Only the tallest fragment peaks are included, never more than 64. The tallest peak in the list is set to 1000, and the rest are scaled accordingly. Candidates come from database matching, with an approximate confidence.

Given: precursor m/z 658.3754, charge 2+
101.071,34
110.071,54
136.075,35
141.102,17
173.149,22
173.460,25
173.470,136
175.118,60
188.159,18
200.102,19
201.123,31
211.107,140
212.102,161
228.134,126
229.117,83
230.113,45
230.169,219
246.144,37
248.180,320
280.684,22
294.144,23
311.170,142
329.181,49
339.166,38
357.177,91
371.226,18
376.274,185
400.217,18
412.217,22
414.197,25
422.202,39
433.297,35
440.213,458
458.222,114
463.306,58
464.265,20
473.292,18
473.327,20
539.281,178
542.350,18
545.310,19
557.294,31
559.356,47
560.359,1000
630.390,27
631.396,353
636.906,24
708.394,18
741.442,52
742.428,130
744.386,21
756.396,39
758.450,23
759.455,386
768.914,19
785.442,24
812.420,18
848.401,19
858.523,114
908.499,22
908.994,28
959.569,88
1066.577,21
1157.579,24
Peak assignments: 376.274 = y1; 463.306 = y2; 560.359 = y3; 631.396 = y4; 759.455 = y5; 858.523 = y6; 959.569 = y7; 229.117 = b2; 357.177 = b3; 458.222 = b4; 557.294 = b5; 542.350 = y3-H2O; 741.442 = y5-H2O; 742.428 = y5-NH3; 371.226 = y5-H2O^2+; 211.107 = b2-H2O; 339.166 = b3-H2O; 440.213 = b4-H2O; 539.281 = b5-H2O; 201.123 = a2; 329.181 = a3; 200.102 = int(QA); 212.102 = int(QT-H2O); 228.134 = int(VQ); 230.113 = int(QT); 400.217 = int(TVQA); 101.071 = immonium Q; 230.169 = intact tag
Top hit: [+42.0106]-SVQTVQAPSK[+229.1629]
Confidence in the match: 0.99
Theoretical neutral mass: 1314.7346 Da; Error: +1.2 ppm; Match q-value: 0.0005; Protein match: Uncharacterized protein (CTHT_0033770, G0S5V6); Taxon: Chaetomium thermophilum; Order not shown by the fragments: S1-V2

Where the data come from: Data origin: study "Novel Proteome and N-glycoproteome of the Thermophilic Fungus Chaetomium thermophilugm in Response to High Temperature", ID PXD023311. Sample: Thermochaetoides thermophila. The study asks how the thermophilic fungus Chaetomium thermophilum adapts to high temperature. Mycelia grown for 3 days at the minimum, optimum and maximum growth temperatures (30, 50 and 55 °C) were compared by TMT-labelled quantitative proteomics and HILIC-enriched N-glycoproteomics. Sample conditions: strain: CGMCC 3.17990; material: mycelium; medium: CCM medium; time: 3 days growth; temperature: 30, 50 and 55 °C mixed in one TMT set; fraction: 16. Enzymatic digestion was performed using trypsin. For these measurements the instrument was Q Exactive Plus and fragmentation was done by HCD.